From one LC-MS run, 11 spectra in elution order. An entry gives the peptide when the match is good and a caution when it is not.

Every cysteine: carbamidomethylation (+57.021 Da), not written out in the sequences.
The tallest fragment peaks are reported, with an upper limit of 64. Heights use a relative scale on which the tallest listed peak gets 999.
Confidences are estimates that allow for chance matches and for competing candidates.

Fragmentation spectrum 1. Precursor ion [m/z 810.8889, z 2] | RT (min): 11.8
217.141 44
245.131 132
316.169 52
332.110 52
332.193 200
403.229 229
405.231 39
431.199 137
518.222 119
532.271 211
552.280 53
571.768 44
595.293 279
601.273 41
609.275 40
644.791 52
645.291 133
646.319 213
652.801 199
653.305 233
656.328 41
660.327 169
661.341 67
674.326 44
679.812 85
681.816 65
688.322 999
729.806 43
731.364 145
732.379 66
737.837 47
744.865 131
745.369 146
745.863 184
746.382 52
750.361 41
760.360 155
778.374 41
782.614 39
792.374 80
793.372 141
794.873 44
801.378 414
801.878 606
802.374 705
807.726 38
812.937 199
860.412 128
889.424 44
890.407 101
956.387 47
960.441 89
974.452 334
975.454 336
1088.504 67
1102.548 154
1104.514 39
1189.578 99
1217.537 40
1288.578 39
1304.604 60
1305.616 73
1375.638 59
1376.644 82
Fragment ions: y13 2+ 688.322, p-NH3 2+ M+1 802.374, p-NH3 2+ 801.878, p-H2O 2+ 801.378, y9 M+1 975.454, y9 974.452, y11 2+ 595.293, y12 2+ M+1 653.305, y4 403.229, b6 646.319, y5 532.271, y3 332.193, y12 2+ 652.801, y6 660.327, b7 760.360, y10 1102.548, y14 2+ M+1 745.369, y7 731.364, b4 431.199, b12 2+ M+1 645.291, b2 245.131, y14 2+ 744.865, y8 860.412, b5 518.222, y11 1189.578, b9 960.441, y13-NH3 2+ 679.812, y13 M+1 1376.644, y12 M+1 1305.616, b10 1088.504, y12 1304.604, y13 1375.638, b12 2+ 644.791, b3 316.169, a2 217.141, b11 2+ 609.275, b11 1217.537, b12 1288.578
Suggested sequence: MIADSKNEAQEAGQK via the M+1 peak, probability 0.90
Share of listed intensity explained: 81%

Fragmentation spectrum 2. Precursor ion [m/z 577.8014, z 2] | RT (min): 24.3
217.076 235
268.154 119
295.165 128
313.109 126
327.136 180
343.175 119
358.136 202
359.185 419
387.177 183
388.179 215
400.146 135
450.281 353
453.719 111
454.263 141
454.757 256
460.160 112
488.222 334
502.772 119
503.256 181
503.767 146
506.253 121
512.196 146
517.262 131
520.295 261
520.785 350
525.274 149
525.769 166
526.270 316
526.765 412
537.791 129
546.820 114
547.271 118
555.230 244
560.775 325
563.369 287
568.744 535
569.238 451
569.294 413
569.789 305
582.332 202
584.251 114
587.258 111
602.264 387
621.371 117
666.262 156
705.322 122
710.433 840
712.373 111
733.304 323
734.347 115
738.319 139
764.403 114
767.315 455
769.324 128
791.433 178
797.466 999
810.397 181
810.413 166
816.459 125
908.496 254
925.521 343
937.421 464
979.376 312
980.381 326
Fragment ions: y6 797.466, y5 710.433, p-NH3 2+ 569.294, y3 450.281, y7 925.521, y4 563.369, y8 2+ 520.295, y7-NH3 2+ 454.757, y7-NH3 908.496, b3 358.136, y7-H2O 2+ 454.263, b6 705.322
Suggested sequence: DNQSFLFRK, probability 0.99
Precursor error: +0.2 ppm; Share of listed intensity explained: 29%; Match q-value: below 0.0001

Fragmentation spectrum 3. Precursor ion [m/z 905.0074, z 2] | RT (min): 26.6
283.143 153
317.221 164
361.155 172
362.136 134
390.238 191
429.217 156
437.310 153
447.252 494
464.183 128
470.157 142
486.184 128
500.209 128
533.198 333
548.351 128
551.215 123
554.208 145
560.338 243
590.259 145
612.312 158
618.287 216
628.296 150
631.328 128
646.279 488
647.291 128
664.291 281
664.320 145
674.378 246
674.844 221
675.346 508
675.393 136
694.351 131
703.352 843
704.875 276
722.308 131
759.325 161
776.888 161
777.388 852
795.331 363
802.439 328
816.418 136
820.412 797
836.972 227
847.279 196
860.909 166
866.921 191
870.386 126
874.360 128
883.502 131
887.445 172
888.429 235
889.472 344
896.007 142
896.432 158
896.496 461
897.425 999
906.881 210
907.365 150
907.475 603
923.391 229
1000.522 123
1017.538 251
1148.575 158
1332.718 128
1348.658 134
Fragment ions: p-NH3 2+ 896.496, b13-NH3 2+ 674.844, p-H2O 2+ 896.007, b5 548.351, y11 2+ 631.328
Suggested sequence: HALLLAEAGYTQPIRR, probability 0.60

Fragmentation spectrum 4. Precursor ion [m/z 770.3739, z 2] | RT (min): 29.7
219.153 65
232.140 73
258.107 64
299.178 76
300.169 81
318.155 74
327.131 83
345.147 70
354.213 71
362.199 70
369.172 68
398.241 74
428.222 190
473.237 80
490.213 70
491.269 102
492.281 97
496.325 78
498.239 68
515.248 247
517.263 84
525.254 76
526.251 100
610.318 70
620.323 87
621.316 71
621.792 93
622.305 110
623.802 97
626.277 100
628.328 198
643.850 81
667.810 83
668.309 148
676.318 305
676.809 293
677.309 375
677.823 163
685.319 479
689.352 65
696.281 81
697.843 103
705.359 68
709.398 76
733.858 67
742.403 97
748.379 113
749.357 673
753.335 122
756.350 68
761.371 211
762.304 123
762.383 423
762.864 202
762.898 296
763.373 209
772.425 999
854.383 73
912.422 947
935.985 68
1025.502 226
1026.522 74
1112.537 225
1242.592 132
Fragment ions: y7 912.422, y6 749.357, y11 2+ 685.319, y11-NH3 2+ M+1 677.309, y11-H2O 2+ 676.318, y11-NH3 2+ 676.809, b5 515.248, y8 1025.502, y9 1112.537, p-H2O 2+ 761.371, b6 628.328, y4 491.269, y5 620.323, y2 232.140, b6-H2O 610.318, internal-QE 258.107
Suggested sequence: GLQESLYEEMKGR, probability 0.99
Precursor error: -4.3 ppm; Share of listed intensity explained: 43%; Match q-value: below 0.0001

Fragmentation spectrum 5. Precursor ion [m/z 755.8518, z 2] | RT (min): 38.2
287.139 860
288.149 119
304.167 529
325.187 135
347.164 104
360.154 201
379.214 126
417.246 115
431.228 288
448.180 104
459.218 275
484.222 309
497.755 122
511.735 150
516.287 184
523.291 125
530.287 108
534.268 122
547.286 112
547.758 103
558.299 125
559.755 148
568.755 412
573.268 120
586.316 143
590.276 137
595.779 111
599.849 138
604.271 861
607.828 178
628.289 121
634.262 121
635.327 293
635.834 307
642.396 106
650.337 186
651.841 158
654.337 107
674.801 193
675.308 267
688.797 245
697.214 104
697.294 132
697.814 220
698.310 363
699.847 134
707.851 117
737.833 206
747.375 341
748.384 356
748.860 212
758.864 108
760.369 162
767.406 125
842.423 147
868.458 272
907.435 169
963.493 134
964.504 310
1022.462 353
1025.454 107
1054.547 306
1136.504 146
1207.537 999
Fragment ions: b12 1207.537, y5 604.271, y2 304.167, b11 2+ 568.755, b10 1022.462, b13-NH3 2+ 688.797, b9 907.435, b8 760.369, b10 2+ 511.735, b11-H2O 2+ 559.755, b11 1136.504, internal-FDNA 448.180
Suggested sequence: KISMGGGEFDNAWV, probability 0.90
Precursor error: -2.1 ppm; Share of listed intensity explained: 30%; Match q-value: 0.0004

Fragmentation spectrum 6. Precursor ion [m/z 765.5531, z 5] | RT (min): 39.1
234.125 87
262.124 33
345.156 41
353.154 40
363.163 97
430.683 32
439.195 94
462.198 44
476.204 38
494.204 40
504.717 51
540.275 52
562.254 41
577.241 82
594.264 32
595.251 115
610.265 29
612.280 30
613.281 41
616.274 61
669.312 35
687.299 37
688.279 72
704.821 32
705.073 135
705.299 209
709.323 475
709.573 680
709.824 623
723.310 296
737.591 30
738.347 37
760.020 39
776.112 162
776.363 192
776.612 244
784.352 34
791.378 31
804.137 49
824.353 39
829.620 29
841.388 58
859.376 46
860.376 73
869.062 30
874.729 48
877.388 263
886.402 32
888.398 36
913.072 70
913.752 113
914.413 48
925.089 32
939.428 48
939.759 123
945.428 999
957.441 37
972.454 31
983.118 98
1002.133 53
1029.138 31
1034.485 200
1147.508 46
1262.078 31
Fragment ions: y23 3+ 945.428, b6 723.310, b8 877.388, b6-H2O 705.299, y26 3+ 1034.485, b5 595.251, y24 3+ 983.118, b3 363.163, a2 234.125, b5-H2O 577.241, y22 3+ 913.072, y25 3+ 1002.133, y21 3+ 874.729, b8-H2O 859.376, y18 2+ 1147.508, internal-TMTQ 462.198, y4 562.254, b3-H2O 345.156, b4 494.204, y6 824.353, b4-H2O 476.204, y11-H2O 2+ 738.347, y15 2+ 957.441, internal-PDTNIQ 669.312, b9-H2O 972.454
Suggested sequence: NFTMTQPGLPDTNIQDHSGYLQFEHKFDDNWK, probability 0.90
Precursor error: -2.1 ppm; Share of listed intensity explained: 44%; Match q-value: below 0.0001

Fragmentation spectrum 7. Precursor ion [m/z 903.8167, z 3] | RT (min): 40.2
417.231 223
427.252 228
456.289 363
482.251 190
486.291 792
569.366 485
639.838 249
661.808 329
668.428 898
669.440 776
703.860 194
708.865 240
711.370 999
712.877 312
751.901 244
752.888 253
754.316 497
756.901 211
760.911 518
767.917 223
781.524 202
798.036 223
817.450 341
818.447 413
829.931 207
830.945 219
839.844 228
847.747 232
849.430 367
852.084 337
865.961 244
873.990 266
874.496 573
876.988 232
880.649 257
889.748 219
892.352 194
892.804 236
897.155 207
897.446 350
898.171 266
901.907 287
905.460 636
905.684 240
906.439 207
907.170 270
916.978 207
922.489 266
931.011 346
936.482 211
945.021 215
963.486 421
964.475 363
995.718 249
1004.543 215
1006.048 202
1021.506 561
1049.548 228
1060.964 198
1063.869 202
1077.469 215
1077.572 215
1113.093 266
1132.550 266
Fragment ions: b13 2+ 711.370, b6 668.428, y4 486.291, y18 2+ 1021.506, b14 2+ 760.911, b5 569.366, y8 963.486, y7 849.430, y17-NH3 2+ 964.475, b17 2+ 931.011, b15 2+ 817.450, b16 2+ 873.990, b17-NH3 2+ 922.489, b14-H2O 2+ 751.901, b18 2+ 1004.543, y14 2+ 829.931, y8 2+ 482.251
Suggested sequence: VIKVEVPDGNNQQVLINFSEPLEK, probability 0.90
Precursor error: -3.8 ppm; Share of listed intensity explained: 36%; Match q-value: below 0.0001

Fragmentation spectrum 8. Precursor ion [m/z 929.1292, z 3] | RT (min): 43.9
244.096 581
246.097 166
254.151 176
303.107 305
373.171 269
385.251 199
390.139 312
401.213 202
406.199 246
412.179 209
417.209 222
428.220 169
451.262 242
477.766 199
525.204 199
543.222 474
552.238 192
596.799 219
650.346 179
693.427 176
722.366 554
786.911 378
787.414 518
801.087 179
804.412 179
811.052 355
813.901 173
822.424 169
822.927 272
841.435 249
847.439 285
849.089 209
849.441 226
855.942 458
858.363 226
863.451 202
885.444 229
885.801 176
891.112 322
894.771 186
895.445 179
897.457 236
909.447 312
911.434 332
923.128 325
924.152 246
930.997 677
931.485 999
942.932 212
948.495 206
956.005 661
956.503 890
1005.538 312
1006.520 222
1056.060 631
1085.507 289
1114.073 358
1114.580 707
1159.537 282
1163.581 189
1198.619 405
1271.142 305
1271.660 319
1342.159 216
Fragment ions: y17 2+ M+1 956.503, y17 2+ 956.005, y19 2+ 1056.060, b6-NH3 543.222, y15 2+ 855.942, y22 2+ 1198.619, p-H2O 3+ 923.128, y25 3+ 891.112, b4 390.139, y18 2+ 1005.538, b3 303.107, y15-NH3 2+ 847.439, internal-SGLD 373.171, b9-NH3 858.363, y3 401.213
Suggested sequence: NMGSGLDTVSIQEVLLGLHAGYEPER, probability 0.90
Precursor error: -3.4 ppm; Share of listed intensity explained: 30%; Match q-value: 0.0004

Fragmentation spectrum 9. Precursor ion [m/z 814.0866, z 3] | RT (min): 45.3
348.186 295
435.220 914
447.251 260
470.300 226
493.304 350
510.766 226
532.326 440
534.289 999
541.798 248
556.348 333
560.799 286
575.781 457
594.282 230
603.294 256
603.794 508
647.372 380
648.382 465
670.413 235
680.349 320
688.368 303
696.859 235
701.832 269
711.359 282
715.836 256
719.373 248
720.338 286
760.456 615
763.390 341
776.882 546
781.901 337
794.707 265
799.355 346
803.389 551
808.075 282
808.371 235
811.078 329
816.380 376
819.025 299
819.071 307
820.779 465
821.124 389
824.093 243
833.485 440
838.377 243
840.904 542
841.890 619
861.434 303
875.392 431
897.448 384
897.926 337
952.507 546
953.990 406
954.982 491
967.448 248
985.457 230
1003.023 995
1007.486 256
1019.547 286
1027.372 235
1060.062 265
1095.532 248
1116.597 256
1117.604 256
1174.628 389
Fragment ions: y5 534.289, y4 435.220, y7 760.456, b14 2+ 840.904, b16 2+ 953.990, b15 2+ 897.448, y6 647.372, y3 348.186, p-H2O 3+ 808.075, b4 470.300
Suggested sequence: LKLDIANMLYDTCELIVSNSK, probability 0.90
Precursor error: -0.4 ppm; Share of listed intensity explained: 21%; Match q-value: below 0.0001

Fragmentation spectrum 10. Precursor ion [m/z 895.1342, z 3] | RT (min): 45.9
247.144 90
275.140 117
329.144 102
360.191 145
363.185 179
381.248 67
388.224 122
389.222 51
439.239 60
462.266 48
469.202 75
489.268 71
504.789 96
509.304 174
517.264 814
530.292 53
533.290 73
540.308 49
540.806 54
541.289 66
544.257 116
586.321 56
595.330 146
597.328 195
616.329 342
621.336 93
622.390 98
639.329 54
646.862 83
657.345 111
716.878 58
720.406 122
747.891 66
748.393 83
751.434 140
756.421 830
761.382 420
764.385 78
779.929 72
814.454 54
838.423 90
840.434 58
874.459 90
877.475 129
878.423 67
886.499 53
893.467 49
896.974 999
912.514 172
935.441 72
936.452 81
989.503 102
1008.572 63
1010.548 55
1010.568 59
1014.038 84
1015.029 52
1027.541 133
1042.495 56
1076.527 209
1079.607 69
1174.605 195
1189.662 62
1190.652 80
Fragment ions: y11 2+ 595.330, y6 720.406, b5 544.257, b6 657.345, y5 621.336, y20 2+ 1014.038, y11 1189.662, y11-H2O 2+ 586.321, b6-H2O 639.329
Suggested sequence: LTEAELPDGVTPSLAPLSTAVGEIFR, probability 0.60

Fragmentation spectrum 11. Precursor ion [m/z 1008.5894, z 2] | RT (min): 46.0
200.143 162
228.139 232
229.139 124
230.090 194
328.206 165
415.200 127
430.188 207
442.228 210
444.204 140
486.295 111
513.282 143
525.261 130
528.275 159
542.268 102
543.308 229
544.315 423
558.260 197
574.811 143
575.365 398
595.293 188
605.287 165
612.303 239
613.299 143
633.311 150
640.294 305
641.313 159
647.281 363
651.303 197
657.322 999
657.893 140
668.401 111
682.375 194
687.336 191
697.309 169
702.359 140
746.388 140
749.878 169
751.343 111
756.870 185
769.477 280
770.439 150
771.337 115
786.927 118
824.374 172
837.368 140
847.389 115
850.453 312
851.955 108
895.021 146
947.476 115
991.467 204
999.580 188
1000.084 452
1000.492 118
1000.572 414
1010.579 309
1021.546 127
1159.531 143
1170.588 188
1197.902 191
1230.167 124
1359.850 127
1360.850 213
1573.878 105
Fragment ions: b6 657.322, p-NH3 2+ 1000.084, y11 2+ 575.365, b6-NH3 640.294, y7 769.477, b2 228.139, y5 543.308, b4 442.228, internal-VDNT 430.188, p-H2O 2+ 999.580, y17 2+ 895.021, y13 1359.850, b9-NH3 947.476, y4 486.295
Suggested sequence: NIVDNTPLPIAVLIGPELK, probability 0.90
Precursor error: -1.2 ppm; Share of listed intensity explained: 31%; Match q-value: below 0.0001

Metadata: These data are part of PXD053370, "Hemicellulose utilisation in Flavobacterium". Sample source (organism): Flavobacterium sp. F52. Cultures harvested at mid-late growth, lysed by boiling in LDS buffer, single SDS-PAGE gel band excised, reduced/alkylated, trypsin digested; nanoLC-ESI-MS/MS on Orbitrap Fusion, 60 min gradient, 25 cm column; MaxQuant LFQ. Experimental condition: strain: DSM2064 (UW101); material: whole cells; medium: minimal A medium with glucose. enzyme=trypsin. The instrument in this experiment was Orbitrap Fusion.